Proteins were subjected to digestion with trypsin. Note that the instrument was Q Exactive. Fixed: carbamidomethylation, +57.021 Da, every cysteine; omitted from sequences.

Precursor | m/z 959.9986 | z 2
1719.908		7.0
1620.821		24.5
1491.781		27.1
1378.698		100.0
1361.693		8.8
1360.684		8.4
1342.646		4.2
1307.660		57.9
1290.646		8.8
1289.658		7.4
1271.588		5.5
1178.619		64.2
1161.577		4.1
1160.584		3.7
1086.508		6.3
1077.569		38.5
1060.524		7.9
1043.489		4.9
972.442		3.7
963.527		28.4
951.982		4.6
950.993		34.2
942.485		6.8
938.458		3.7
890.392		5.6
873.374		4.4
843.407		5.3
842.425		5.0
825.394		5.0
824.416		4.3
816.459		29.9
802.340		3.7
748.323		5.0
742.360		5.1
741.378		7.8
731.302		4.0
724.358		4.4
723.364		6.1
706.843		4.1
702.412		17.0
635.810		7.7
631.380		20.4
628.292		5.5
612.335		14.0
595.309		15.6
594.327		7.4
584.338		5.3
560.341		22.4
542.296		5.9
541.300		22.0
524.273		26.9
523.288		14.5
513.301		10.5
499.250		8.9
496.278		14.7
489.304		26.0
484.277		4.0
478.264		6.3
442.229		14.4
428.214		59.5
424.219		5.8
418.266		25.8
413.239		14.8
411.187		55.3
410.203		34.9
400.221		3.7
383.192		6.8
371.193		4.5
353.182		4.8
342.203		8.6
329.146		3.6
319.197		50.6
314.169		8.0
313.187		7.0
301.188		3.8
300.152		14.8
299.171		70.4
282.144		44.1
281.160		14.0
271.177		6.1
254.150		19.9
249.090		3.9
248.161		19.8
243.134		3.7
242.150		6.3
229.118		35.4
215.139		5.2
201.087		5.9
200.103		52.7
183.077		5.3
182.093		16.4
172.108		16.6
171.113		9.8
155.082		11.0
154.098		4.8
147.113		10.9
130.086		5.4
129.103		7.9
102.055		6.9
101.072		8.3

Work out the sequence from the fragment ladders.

Since the precursor at m/z 959.9986 has charge 2+, its neutral mass is 1917.983 Da.

We read the y series from the C-terminus, starting from water plus a proton (19.018):
y1 147.113: +128.095 = K
y2 248.161: +101.048 = T
y3 319.197: +71.036 = A
y4 418.266: +99.069 = V
y5 489.304: +71.038 = A
y6 560.341: +71.037 = A
y7 631.380: +71.039 = A
y8 702.412: +71.032 = A
y9 816.459: +114.047 = N
y10 963.527: +147.068 = F
y11 1077.569: +114.042 = N
y12 1178.619: +101.050 = T
y13 1307.660: +129.041 = E
y14 1378.698: +71.038 = A
y15 1491.781: +113.083 = L/I
y16 1620.821: +129.040 = E
What is left from the last y ion to MH+: 298.17 = a stretch that the mass alone does not identify

b series, reading in from the N-terminus, initial value a proton (1.007):
b2 200.103: +199.096 = perhaps A + Q (order unknown)
b3 299.171: +99.068 = V
b4 428.214: +129.043 = E
b5 541.300: +113.086 = L/I
b6 612.335: +71.035 = A
b7 741.378: +129.043 = E
b8 842.425: +101.047 = T

So far the sequence reads <gap 199.096>VELAETNFNAAAAVATK, with masses in place of the unread parts. Leu and Ile weigh the same, so both are written L.

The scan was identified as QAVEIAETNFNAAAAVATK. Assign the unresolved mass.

The gap of 199.096 is QA, calculated 199.096.
Its calculated mass is 1917.980 Da, and the precursor gives 1917.983.

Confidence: secure, 99%
Annotated peaks:
m/z 101.07: a1
m/z 102.06: imm(E)
m/z 129.10: y1-H2O
m/z 130.09: y1-NH3
m/z 147.11: y1
m/z 171.11: int(AV)
m/z 172.11: a2
m/z 182.09: b2-H2O
m/z 183.08: b2-NH3
m/z 200.10: b2
m/z 201.09: int(AE)
m/z 215.14: int(EI-CO)
m/z 229.12: int(VE)
m/z 242.15: int(AAV)
m/z 243.13: int(EI)
m/z 248.16: y2
m/z 271.18: a3
m/z 281.16: b3-H2O
m/z 282.14: b3-NH3
m/z 299.17: b3
m/z 301.19: y3-H2O
m/z 313.19: int(AAAV)
m/z 314.17: int(EIA)
m/z 319.20: y3
m/z 342.20: int(VEI)
m/z 400.22: y9-NH3 2+
m/z 410.20: b4-H2O
m/z 411.19: b4-NH3
m/z 413.24: int(AVEI)
m/z 418.27: y4
m/z 428.21: b4
m/z 489.30: y5
m/z 513.30: a5
m/z 523.29: b5-H2O
m/z 524.27: b5-NH3
m/z 541.30: b5
m/z 560.34: y6
m/z 584.34: a6
m/z 594.33: b6-H2O
m/z 595.31: b6-NH3
m/z 612.34: b6
m/z 631.38: y7
m/z 702.41: y8
m/z 723.36: b7-H2O
m/z 724.36: b7-NH3
m/z 741.38: b7
m/z 816.46: y9
m/z 824.42: b8-H2O
m/z 825.39: b8-NH3
m/z 842.43: b8
m/z 938.46: b9-H2O
m/z 950.99: precursor-H2O 2+
m/z 963.53: y10
m/z 1077.57: y11
m/z 1086.51: b10-NH3
m/z 1178.62: y12
m/z 1271.59: b12-NH3
m/z 1289.66: y13-H2O
m/z 1307.66: y13
m/z 1360.68: y14-H2O
m/z 1361.69: y14-H2O iso1
m/z 1378.70: y14
m/z 1491.78: y15
m/z 1620.82: y16